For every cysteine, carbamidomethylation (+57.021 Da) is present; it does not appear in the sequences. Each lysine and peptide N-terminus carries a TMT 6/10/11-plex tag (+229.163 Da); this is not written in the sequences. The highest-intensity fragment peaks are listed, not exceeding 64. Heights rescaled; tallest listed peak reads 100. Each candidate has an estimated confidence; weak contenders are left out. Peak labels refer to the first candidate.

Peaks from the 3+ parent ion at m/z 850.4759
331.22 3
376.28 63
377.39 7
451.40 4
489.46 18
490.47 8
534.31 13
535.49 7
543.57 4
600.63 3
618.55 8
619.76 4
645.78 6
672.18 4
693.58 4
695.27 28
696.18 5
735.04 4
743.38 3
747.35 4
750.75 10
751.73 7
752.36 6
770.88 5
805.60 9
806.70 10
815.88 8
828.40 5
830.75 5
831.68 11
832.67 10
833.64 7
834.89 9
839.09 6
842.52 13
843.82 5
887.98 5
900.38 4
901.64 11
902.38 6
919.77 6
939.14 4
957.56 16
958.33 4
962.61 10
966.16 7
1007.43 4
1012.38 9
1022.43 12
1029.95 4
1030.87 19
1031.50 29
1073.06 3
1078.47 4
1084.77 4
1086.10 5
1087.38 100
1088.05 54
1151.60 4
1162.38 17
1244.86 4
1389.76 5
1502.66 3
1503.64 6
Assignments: 376.28 = y1, 489.46 = y2, 618.55 = y3, 919.77 = y6, 750.75 = y11^2, 962.61 = b6, 1389.76 = b10, 1087.38 = b17^2, 831.68 = y5-NH3, 842.52 = b13-H2O^2, 957.56 = b15-H2O^2, 1022.43 = b16-H2O^2, 901.64 = y14^2 or y6-H2O, 1030.87 = y16-H2O^2 or b16^2, 377.39 = y1 iso1, 490.47 = y2 iso1
Possible peptides:
1) NQEFLTSINLLQATEELK, 0.99
Modifications: only the fixed ones | Error: -3.7 ppm | Explained intensity: 46% | Source protein: WD repeat-containing protein 76 (wdr76, A0A671WLA5) | Protein's organism: Sparus aurata | Observed mass: 2548.406 Da | Order taken from the database: N1-T6, I8-L10, L11-Q12, A13-E15

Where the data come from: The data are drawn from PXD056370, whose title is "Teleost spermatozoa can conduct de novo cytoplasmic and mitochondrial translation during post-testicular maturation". The origin of the sample is Sparus aurata. Digestion of the proteins employed trypsin. Dissociation method: CID. Fragment tolerance: 0.5 m/z.